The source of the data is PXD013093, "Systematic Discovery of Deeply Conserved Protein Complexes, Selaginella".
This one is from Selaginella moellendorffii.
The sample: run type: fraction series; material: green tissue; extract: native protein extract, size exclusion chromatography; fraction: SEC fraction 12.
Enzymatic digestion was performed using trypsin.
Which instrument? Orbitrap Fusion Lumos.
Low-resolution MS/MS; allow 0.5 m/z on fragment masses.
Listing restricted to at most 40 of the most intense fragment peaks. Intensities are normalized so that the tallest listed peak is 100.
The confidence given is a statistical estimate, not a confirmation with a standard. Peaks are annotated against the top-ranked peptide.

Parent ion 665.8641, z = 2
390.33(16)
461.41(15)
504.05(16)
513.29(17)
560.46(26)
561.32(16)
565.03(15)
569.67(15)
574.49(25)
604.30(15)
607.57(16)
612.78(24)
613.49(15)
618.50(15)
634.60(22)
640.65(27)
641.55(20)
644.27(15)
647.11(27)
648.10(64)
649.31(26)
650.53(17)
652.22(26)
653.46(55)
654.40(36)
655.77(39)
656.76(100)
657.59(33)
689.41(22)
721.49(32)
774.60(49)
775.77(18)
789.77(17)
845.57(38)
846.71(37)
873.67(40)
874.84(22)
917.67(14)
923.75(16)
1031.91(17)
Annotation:
y3+ 390.33
y4+ 461.41
y5+ 574.49
p-H2O++ 656.76
y7+ 774.60
y7+ isotope 775.77
y8+ 873.67
y8+ isotope 874.84
b10-H2O+ 923.75
y10+ 1031.91
Likeliest peptide: EVASAVTVIANEK
Match confidence: very high, 99%
Mods: none; Calculated mass: 1329.7140 Da; Precursor mass error: -0.3 ppm; Explained intensity: 30%; Bond coverage: 6 of 12